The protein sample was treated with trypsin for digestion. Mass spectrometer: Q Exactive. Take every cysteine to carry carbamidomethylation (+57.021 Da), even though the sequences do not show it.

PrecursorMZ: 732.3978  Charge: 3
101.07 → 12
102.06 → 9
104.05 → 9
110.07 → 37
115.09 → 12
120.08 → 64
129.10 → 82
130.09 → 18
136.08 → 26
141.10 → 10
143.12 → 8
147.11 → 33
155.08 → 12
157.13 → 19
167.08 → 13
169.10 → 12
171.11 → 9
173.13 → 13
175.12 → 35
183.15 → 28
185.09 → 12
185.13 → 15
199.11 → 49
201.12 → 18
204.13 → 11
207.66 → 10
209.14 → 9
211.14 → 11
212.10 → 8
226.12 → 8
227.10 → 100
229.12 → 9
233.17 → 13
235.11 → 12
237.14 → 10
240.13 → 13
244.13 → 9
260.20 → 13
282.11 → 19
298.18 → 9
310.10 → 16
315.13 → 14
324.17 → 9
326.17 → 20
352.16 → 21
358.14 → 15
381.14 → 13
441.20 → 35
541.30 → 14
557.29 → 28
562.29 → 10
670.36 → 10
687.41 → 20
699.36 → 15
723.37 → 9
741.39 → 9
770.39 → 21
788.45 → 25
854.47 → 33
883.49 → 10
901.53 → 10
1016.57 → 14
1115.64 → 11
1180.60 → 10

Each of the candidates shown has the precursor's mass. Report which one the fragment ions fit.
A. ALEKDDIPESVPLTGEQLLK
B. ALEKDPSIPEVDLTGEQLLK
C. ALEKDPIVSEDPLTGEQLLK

Choice B, ALEKDPSIPEVDLTGEQLLK.

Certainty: 99%
Assigned peaks:
  101.07 immonium Q
  102.06 immonium E
  129.10 y(1)-H2O
  130.09 y(1)-NH3
  147.11 y(1)
  157.13 a(2)
  185.13 b(2)
  260.20 y(2)
  298.18 int PSI
  315.13 int GEQ
  326.17 int PEV
  441.20 int PEVD
  557.29 b(5)
  687.41 y(6)
  723.37 b(7)-H2O
  741.39 b(7)
  788.45 y(7)
  854.47 b(8)
  901.53 y(8)
  1016.57 y(9)
  1115.64 y(10)